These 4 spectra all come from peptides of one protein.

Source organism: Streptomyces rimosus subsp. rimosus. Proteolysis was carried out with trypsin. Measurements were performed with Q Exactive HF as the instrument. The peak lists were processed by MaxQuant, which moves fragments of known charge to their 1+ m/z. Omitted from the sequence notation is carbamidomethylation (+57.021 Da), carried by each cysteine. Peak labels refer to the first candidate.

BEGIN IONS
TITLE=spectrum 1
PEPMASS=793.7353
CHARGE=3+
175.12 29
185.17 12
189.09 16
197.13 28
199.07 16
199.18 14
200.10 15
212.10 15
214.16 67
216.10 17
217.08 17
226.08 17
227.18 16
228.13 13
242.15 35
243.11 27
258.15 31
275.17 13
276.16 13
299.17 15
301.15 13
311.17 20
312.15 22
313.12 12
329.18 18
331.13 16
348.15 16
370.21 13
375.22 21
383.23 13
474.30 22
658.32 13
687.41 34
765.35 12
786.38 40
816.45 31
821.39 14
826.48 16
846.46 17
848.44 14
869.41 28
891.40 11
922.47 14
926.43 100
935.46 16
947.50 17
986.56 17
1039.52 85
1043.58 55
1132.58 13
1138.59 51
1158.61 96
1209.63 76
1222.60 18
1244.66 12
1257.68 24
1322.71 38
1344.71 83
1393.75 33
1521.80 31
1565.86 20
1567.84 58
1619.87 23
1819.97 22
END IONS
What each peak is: {"y2 +QK": 275.17, "y8": 869.41, "y9 +G": 926.43, "y10 +L": 1039.52, "y11 +V": 1138.59, "y12 +A": 1209.63, "y13 +L": 1322.71, "y14 +A": 1393.75, "y15 +Q": 1521.80, "y17^2+ +AV": 846.46, "y19 +GA": 1819.97, "y23^2+": 1132.58, "b2 +DT": 217.08, "b3 +N": 331.13, "y2-NH3": 258.15, "b2-H2O": 199.07, "b3-H2O": 313.12, "a2": 189.09, "GAA internal": 200.10, "LGG internal": 228.13, "AAV internal": 242.15, "AVQ internal": 299.17, "TGAA internal": 301.15, "AAVQ internal": 370.21}
Proposed peptides:
#1 DTNQTGAAVQALAVLGGHDDAVQK: 99%

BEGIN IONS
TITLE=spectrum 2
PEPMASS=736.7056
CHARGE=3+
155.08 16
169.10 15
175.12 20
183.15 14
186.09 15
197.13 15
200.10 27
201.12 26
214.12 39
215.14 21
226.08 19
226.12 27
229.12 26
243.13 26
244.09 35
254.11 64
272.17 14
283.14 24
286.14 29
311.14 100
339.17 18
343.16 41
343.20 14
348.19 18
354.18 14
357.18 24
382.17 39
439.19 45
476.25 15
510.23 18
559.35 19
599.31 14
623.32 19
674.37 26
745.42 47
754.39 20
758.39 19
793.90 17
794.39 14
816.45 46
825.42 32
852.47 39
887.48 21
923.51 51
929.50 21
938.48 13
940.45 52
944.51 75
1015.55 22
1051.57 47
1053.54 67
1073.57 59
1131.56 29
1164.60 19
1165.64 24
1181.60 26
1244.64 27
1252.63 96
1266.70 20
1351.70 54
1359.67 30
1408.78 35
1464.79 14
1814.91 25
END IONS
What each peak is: {"y6": 754.39, "y7 +A": 825.42, "y8 +D": 940.45, "y9 +L": 1053.54, "y10 +Q": 1181.60, "y11 +A": 1252.63, "y12 +V": 1351.70, "y13 +L": 1464.79, "b3 +(pyro)-QAA": 254.11, "b4 +G": 311.14, "b5 +A": 382.17, "b6 +G": 439.19, "b7 +A": 510.23, "y5-NH3": 623.32, "b11-H2O": 938.48, "a2": 155.08, "a3": 226.12, "a4": 283.14, "a5": 354.18, "GAG internal": 186.09, "AAG internal": 200.10, "AYL internal": 348.19, "QLD internal": 357.18}
Proposed peptides:
#1 (pyro)-QAAGAGAAYLVAQLDANDQHLK: 99%

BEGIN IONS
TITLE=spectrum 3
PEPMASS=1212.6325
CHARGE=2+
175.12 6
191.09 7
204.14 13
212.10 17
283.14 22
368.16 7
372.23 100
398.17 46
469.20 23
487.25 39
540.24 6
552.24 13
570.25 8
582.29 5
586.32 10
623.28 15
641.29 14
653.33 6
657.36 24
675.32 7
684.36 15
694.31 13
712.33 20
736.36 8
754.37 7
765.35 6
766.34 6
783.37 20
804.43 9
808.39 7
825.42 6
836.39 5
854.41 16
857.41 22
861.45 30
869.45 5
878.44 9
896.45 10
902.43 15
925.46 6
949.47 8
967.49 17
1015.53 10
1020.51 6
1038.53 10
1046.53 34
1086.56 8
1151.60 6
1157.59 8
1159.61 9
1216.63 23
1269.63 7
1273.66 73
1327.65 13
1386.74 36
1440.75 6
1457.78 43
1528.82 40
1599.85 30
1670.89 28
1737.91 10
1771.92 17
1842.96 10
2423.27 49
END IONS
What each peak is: {"y2 +GK": 204.14, "y4 +PA": 372.23, "y5 +D": 487.25, "y6 +V": 586.32, "y7 +A": 657.36, "y8 +F": 804.43, "y9 +G": 861.45, "y11 +GQ": 1046.53, "y12 +L": 1159.61, "y13 +G": 1216.63, "y14 +G": 1273.66, "y15 +L": 1386.74, "y16 +A": 1457.78, "y17 +A": 1528.82, "y18 +A": 1599.85, "y19 +A": 1670.89, "y21 +AT": 1842.96, "b6": 582.29, "b7 +A": 653.33, "b8 +T": 754.37, "b10 +AA": 896.45, "b11 +A": 967.49, "b12 +A": 1038.53, "b13 +L": 1151.60, "y16-NH3": 1440.75, "b8-H2O": 736.36, "b9-NH3": 808.39, "b10-H2O": 878.44, "b11-H2O": 949.47, "b12-H2O": 1020.51, "PN internal": 212.10, "APN internal": 283.14, "PNAD internal": 398.17, "PNADA internal": 469.20, "PNADAT internal": 570.25}
Proposed peptides:
#1 LAPNADATAAAALGGLGQGFAVDPAGK: 99%

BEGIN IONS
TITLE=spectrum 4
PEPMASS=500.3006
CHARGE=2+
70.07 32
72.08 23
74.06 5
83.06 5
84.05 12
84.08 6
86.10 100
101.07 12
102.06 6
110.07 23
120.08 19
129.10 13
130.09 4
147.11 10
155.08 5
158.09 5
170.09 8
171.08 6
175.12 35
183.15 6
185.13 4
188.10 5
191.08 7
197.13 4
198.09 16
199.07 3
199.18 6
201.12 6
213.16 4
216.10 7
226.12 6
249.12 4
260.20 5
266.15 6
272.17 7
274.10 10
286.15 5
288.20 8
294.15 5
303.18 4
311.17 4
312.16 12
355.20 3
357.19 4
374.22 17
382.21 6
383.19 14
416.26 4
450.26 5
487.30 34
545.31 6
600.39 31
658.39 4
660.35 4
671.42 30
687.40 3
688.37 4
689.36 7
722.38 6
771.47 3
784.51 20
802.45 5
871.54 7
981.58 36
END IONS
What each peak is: {"y1 +R": 175.12, "y2 +Q": 303.18, "y3 +A": 374.22, "y4 +L": 487.30, "y5 +L": 600.39, "y6 +A": 671.42, "y7 +L": 784.51, "y8 +S": 871.54, "b2 +QS": 216.10, "y1-NH3": 158.09, "y2-NH3": 286.15, "y3-NH3": 357.19, "b2-H2O": 198.09, "b2-NH3": 199.07, "b3-H2O": 311.17, "b3-NH3": 312.16, "b4-H2O": 382.21, "b4-NH3": 383.19, "a1": 101.07, "a2": 188.10, "LA internal": 185.13, "SL internal": 201.12, "imm Q-NH3": 84.05, "imm L/I": 86.10}
Proposed peptides:
#1 QSLALLAQR: 99%

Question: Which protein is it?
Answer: Prenyltransferase and squalene oxidase repeat protein (SRIMR7_28680, A0ABY3ZCE7).

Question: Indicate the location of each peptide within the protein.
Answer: QSLALLAQR (77-85), DTNQTGAAVQALAVLGGHDDAVQK (127-150), LAPNADATAAAALGGLGQGFAVDPAGK (232-258), QAAGAGAAYLVAQLDANDQHLK (280-301).

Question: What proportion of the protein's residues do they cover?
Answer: 82 of 439 residues; coverage 19%.